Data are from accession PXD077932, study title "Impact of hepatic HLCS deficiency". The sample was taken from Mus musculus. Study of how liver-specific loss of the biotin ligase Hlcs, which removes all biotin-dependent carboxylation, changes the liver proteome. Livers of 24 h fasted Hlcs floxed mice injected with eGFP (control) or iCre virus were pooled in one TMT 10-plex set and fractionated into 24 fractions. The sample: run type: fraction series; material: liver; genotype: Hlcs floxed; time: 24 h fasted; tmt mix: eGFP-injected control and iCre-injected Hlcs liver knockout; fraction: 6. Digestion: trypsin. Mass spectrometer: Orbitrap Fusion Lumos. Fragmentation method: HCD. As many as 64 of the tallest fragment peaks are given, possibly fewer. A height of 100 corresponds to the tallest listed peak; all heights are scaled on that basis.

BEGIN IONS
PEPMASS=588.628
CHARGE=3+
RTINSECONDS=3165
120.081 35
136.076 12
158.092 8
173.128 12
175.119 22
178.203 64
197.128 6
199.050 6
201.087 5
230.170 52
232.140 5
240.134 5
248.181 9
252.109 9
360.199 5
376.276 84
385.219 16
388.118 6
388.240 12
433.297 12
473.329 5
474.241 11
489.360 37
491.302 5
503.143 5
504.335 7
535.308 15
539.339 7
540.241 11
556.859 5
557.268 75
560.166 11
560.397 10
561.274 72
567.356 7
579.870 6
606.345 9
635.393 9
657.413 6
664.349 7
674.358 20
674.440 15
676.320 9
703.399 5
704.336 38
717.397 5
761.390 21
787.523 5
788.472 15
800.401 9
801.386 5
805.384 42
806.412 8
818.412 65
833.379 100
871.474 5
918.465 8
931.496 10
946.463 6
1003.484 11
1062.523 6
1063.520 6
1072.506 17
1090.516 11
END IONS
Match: RLDGDFELGSISNQGR [high, 99%]
Mods: none | Formula: C73H118N24O27 | Monoisotopic mass: 1762.8598 Da | Intensity explained: 55% | Backbone bonds with an ion: 12 of 15 | Protein match: Phosphatidylcholine translocator ABCB4 (Abcb4, P21440) | Protein positions: 13-28 | Organism: Mus musculus | Precursor neutral mass: 1762.862 Da | Order taken from the database: R1-D3, G4-D5
Labelled peaks:
m/z 175.119: y1
m/z 232.140: y2
m/z 360.199: y3
m/z 474.241: y4
m/z 561.274: y5
m/z 674.358: y6
m/z 761.390: y7
m/z 818.412: y8
m/z 931.496: y9
m/z 385.219: b3
m/z 557.268: b5
m/z 704.336: b6
m/z 833.379: b7
m/z 946.463: b8
m/z 1003.484: b9
m/z 1090.516: b10
m/z 158.092: y1-NH3
m/z 800.401: y8-H2O
m/z 801.386: y8-NH3
m/z 540.241: b5-NH3
m/z 1072.506: b10-H2O
m/z 805.384: a7
m/z 918.465: a8
m/z 1062.523: a10
m/z 120.081: Imm-F
m/z 1063.520: a10 M+1